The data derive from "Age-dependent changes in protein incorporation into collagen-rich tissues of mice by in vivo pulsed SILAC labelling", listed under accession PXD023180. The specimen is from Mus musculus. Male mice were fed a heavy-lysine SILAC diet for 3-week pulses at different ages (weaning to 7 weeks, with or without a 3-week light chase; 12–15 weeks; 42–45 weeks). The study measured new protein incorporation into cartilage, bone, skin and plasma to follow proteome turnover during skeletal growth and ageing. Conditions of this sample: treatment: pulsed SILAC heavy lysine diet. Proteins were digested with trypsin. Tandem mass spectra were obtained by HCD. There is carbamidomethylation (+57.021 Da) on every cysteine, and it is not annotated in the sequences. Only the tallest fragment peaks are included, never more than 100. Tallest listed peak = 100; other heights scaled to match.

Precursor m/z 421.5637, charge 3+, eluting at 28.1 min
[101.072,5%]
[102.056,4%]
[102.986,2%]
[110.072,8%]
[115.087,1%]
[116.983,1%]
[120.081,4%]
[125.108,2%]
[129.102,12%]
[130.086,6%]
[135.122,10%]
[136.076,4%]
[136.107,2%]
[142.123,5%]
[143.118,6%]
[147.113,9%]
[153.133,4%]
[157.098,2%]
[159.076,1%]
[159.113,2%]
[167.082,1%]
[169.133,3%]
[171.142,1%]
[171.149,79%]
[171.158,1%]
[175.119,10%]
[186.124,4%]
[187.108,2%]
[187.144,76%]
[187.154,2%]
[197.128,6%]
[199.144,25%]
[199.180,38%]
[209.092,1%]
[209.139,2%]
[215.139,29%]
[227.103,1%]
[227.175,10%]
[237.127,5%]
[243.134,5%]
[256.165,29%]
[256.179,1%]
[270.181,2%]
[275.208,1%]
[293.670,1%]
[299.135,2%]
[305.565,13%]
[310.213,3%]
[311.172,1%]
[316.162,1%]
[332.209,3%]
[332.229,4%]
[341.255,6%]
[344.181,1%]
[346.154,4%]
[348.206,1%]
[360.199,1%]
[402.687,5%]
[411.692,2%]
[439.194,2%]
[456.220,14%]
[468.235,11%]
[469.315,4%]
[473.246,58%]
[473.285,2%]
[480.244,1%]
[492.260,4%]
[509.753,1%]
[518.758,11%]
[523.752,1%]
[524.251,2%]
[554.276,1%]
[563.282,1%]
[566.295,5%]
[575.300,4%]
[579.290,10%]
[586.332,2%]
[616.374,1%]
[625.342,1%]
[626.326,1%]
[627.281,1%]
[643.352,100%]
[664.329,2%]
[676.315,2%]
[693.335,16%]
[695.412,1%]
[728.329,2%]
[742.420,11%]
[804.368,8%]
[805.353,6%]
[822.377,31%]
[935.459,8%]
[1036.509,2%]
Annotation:
147.113	y1 +K
275.208	y2 +K
332.229	y3 +G
492.260	y4 +C
579.290	y5 +S
693.335	y6 +N
822.377	y7 +E
411.692	y7^2
935.459	y8 +L
468.235	y8^2
1036.509	y9 +T
518.758	y9^2
575.300	y10^2 +L
227.175	b2 +IL
129.102	y1-H2O
130.086	y1-NH3
676.315	y6-NH3
804.368	y7-H2O
805.353	y7-NH3
402.687	y7-H2O^2
509.753	y9-H2O^2
566.295	y10-H2O^2
310.213	b3-H2O
199.180	a2
344.181	int. TLE
346.154	int. CGK
102.056	E immonium
Match: ILTLENSCGKK
Probability: 99%
Modifications: only the fixed ones | Molecular formula: C53H95N15O18S | Matched intensity: 27% | Cleavages seen: 10 of 10 | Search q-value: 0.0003 | Protein: Titin (Ttn, A2ASS6) | Peptide ends: one end was not made by the enzyme | Order not shown by the fragments: none